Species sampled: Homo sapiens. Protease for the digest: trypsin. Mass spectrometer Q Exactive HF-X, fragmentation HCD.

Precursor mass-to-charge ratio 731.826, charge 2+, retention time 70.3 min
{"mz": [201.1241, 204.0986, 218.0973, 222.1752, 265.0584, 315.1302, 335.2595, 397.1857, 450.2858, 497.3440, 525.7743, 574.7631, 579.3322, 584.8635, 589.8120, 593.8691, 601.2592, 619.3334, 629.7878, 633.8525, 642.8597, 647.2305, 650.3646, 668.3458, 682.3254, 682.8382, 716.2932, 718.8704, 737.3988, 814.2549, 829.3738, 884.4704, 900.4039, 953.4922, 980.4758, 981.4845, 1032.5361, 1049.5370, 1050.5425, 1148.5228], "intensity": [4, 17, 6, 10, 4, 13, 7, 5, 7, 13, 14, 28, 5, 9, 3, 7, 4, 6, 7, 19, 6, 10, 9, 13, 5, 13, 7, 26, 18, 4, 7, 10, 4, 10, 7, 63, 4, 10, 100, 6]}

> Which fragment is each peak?
222.1752 [y2 +AK(+4)], 335.2595 [y3 +I], 450.2858 [y4 +D], 579.3322 [y5 +E], 650.3646 [y6 +A], 737.3988 [y7 +S], 884.4704 [y8 +F], 1148.5228 [y10 +PS(ph)], 574.7631 [y10++], 315.1302 [b3 +DAQ], 953.4922 [y9-H3PO4], 1050.5425 [y10-H3PO4], 525.7743 [y10-H3PO4++], 629.7878 [y11-H2O++], 682.8382 [precursor-H3PO4++], 265.0584 [internal PS(ph)]

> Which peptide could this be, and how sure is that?
DAQPS(ph)FSAEDIAK(+4)
Certainty: secure, 99%

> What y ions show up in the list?
y2, y3, y4, y5, y6, y7, y8 and y10.